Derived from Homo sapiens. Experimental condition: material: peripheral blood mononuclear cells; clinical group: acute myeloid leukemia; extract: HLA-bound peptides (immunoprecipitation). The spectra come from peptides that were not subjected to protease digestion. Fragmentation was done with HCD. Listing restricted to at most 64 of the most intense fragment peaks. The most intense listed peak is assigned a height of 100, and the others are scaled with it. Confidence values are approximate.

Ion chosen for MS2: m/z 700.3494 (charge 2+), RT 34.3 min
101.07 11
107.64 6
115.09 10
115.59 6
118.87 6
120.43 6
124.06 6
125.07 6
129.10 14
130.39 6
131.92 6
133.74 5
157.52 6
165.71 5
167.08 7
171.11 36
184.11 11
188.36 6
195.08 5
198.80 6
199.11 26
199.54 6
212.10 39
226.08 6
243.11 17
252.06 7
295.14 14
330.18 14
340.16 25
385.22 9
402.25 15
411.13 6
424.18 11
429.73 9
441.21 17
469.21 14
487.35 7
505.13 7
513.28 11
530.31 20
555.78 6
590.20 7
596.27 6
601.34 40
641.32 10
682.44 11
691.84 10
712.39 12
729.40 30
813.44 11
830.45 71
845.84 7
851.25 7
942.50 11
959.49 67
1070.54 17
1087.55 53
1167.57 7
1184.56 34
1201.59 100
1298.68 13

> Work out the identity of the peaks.
101.07	immonium Q
171.11	a2
184.11	int PN-CO
199.11	b2
212.10	int PN
243.11	int NQ
295.14	b3-H2O
340.16	int PNQ
385.22	y3-NH3
402.25	y3
424.18	b4-NH3
441.21	b4
469.21	int PNQE
513.28	y4-NH3
530.31	y4
601.34	y5
641.32	y11-NH3^2
691.84	p-NH3^2
712.39	y6-NH3
729.40	y6
830.45	y7
959.49	y8
1087.55	y9
1184.56	y10-NH3
1201.59	y10

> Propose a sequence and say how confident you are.
1. TPNQETQAQRQV, probability 99%

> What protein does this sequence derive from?
Myeloid cell nuclear differentiation antigen (MNDA, P41218), residues 189 to 200.

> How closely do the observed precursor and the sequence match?
That is an error of -0.6 ppm, since the calculated m/z is 700.3499.

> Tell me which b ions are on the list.
b2 and b4.